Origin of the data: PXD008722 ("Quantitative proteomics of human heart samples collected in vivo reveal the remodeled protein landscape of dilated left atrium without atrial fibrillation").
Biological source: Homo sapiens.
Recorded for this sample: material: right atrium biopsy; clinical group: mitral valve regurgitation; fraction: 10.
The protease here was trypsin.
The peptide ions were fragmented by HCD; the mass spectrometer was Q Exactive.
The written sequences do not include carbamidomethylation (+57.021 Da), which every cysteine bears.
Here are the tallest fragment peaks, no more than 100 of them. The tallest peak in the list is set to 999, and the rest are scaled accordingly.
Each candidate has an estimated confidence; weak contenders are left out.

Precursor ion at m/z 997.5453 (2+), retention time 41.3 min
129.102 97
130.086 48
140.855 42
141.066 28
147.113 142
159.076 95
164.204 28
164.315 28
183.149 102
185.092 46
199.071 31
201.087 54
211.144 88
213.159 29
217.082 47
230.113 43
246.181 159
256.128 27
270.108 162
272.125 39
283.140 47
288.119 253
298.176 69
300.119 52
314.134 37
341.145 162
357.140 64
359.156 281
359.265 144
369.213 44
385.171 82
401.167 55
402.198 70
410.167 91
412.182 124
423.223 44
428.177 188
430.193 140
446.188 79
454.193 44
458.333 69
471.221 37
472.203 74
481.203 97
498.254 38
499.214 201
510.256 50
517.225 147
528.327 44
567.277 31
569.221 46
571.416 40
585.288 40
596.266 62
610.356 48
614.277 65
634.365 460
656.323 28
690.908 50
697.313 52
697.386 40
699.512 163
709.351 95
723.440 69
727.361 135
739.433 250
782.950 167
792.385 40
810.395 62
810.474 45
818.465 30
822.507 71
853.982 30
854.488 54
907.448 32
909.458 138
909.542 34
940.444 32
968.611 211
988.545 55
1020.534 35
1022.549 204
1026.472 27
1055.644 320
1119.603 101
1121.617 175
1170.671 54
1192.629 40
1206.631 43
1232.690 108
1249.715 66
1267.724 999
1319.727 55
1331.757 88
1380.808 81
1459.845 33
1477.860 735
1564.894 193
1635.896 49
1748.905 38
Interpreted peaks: 147.113 y1 +K | 246.181 y2 +V | 359.265 y3 +I | 458.333 y4 +V | 571.416 y5 +L | 699.512 y6 +K | 968.611 y9 +PGD | 1055.644 y10 +S | 528.327 y10²⁺ | 1170.671 y11 +D | 1267.724 y12 +P | 634.365 y12²⁺ | 1380.808 y13 +L | 690.908 y13²⁺ | 1477.860 y14 +P | 739.433 y14²⁺ | 1564.894 y15 +S | 782.950 y15²⁺ | 818.465 y16²⁺ +A | 853.982 y17²⁺ +A | 159.076 b2 +AS | 288.119 b3 +E | 359.156 b4 +A | 430.193 b5 +A | 517.225 b6 +S | 614.277 b7 +P | 727.361 b8 +L | 1026.472 b11 +PDS | 1748.905 b18 | 129.102 y1-H2O | 130.086 y1-NH3 | 1249.715 y12-H2O | 1459.845 y14-H2O | 141.066 b2-H2O | 270.108 b3-H2O | 341.145 b4-H2O | 412.182 b5-H2O | 499.214 b6-H2O | 596.266 b7-H2O | 709.351 b8-H2O | 402.198 a5 | 988.545 p-H2O²⁺ | 183.149 internal PL-CO | 185.092 internal SP | 199.071 internal SE-H2O | 201.087 internal EA | 211.144 internal PL | 213.159 internal LV | 217.082 internal SE | 230.113 internal AAS | 256.128 internal ASP | 272.125 internal EAA | 298.176 internal SPL | 300.119 internal PDS | 357.140 internal DSPG | 369.213 internal ASPL | 423.223 internal PLPD | 454.193 internal PDSPG | 510.256 internal PLPDS | 569.221 internal PDSPGD | 610.356 internal PGDKLV | 854.488 y17²⁺ 13C
Best match: ASEAASPLPDSPGDKLVIVK
Match confidence: 99%
Modifications: none | Calculated mass: 1993.0732 Da | Precursor mass error: +1.4 ppm | Share of listed intensity explained: 75% | Species: Homo sapiens | Observed mass: 1993.076 Da | Residues whose order the peaks leave open: A1-S2, P12-D14